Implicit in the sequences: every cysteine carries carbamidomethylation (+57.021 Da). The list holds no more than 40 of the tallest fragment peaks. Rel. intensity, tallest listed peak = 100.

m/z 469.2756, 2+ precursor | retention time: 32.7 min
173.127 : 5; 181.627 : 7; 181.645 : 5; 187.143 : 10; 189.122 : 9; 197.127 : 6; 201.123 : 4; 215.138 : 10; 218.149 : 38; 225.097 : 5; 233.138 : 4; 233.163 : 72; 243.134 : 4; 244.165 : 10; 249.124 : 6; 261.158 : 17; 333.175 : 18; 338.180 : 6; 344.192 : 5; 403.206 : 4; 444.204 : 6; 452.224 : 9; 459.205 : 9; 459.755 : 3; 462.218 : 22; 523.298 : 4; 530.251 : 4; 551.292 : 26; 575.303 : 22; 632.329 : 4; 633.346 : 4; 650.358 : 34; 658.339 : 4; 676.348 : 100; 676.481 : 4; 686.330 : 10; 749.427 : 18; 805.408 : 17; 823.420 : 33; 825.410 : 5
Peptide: SHINVVVIG - 99%
Modified residues: none; Calculated mass: 936.5393 Da; Share of listed intensity explained: 19%; Bonds covered: 6 of 8; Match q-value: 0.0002; From protein: Elongation factor 1-alpha (TEF1, P02994); Species: Saccharomyces cerevisiae; Peptide ends: one end was not made by the enzyme; Order not fixed by the main ion series: S1-H2, I8-G9
Explained peaks: b6 at 650.36, b5 at 551.29, b7 at 749.43, b4 at 452.22, y2 at 189.12, b3 at 338.18, b2 at 225.10, a5 at 523.30

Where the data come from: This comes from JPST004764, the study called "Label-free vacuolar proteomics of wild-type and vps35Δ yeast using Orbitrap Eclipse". This one is from Saccharomyces cerevisiae. The study asks which proteins, especially retromer cargoes, accumulate in the vacuole when the retromer subunit Vps35 is missing. Vacuoles were isolated from wild-type and vps35 deletion budding yeast grown to stationary phase and compared by label-free proteomics. Experimental condition: strain: BY4741; material: isolated vacuoles; genotype: wild type; time: stationary phase. Digestion protease: trypsin. The instrument in this experiment was Orbitrap Eclipse; ions were fragmented by HCD.